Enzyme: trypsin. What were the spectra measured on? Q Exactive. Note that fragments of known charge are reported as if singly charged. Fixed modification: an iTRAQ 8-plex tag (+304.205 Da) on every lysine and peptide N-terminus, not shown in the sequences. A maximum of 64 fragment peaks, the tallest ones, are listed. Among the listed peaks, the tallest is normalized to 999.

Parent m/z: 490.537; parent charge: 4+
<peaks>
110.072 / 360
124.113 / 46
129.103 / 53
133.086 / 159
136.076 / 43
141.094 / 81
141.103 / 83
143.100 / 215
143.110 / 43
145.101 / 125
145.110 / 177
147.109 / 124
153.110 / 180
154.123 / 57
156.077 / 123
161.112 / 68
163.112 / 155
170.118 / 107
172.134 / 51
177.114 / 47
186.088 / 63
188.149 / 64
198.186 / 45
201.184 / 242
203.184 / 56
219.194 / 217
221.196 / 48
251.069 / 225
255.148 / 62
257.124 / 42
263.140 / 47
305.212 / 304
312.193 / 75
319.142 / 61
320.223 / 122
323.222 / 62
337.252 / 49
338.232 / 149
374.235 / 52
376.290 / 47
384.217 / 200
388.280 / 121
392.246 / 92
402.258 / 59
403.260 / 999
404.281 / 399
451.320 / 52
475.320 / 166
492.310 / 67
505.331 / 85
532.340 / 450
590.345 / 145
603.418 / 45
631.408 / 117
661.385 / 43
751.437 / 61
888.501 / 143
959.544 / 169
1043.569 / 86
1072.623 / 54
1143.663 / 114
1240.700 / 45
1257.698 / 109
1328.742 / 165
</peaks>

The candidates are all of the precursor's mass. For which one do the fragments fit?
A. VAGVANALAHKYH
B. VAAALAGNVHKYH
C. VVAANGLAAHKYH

The answer is A.

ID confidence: 99%
Marked peaks:
110.07  immonium H
136.08  immonium Y
156.08  y1
257.12  int(ANA)
305.21  whole tag
319.14  y2
376.29  a1
404.28  b1
475.32  b2
532.34  b3
603.42  a4
631.41  b4
751.44  y3
888.50  y4
959.54  y5
1072.62  y6
1143.66  y7
1257.70  y8
1328.74  y9